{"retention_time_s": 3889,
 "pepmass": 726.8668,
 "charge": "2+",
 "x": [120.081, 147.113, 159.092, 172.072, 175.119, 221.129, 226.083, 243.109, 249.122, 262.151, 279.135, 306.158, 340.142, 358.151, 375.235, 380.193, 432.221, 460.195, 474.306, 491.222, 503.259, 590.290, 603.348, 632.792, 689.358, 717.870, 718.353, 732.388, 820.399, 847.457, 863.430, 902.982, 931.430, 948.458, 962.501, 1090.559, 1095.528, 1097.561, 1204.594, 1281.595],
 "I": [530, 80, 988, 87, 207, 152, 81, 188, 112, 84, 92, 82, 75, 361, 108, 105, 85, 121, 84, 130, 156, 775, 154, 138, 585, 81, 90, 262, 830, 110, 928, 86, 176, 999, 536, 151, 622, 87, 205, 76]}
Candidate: FTNQVMEEVLSR (0.90)
Modified residues: none | Chemical formula: C62H101N17O21S | Precursor error: +7.7 ppm | Share of listed intensity explained: 44% | Protein's organism: Mus musculus | Stretches of unproven order: F1-T2
Peaks accounted for: y1 = 175.119, y2 = 262.151, y3 = 375.235, y4 = 474.306, y5 = 603.348, y6 = 732.388, y7 = 863.430, y7 2+ = 432.221, y8 = 962.501, y9 = 1090.559, y10 = 1204.594, b2 = 249.122, b4 = 491.222, b5 = 590.290, a2 = 221.129, p-NH3 2+ = 718.353, int NQ = 243.109, immonium F = 120.081

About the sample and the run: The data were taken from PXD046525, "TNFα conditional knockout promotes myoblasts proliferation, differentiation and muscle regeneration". Species of origin: Mus musculus. Experimental condition: material: primary myoblasts; genotype: floxed control (Tnf flox); time: 2 days differentiation; extract: cytoplasmic protein fraction. Digestion: trypsin. MS instrument: Orbitrap Exploris 480 | fragmentation: HCD.